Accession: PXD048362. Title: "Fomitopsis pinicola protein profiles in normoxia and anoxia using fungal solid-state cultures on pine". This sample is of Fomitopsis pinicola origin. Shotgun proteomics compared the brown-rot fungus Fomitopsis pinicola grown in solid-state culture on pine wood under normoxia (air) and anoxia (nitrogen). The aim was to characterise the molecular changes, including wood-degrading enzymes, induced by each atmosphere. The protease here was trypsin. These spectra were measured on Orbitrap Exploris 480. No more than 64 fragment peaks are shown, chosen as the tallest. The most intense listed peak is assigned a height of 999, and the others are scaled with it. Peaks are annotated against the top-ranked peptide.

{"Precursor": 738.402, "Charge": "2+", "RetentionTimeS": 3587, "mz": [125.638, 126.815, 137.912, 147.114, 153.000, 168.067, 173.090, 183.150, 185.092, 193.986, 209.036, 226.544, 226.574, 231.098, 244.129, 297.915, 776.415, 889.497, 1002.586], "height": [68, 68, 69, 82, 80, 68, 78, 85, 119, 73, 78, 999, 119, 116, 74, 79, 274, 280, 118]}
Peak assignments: {"y1": 147.114, "b3": 244.129, "y8": 776.415, "y9": 889.497, "y10": 1002.586}
Ranked matches: {"AATTELLATTGDALK": "fairly confident, 90%"}
Modifications: none
Calculated mass: 1474.7879 Da
Intensity explained: 28%
Measured neutral mass: 1474.789 Da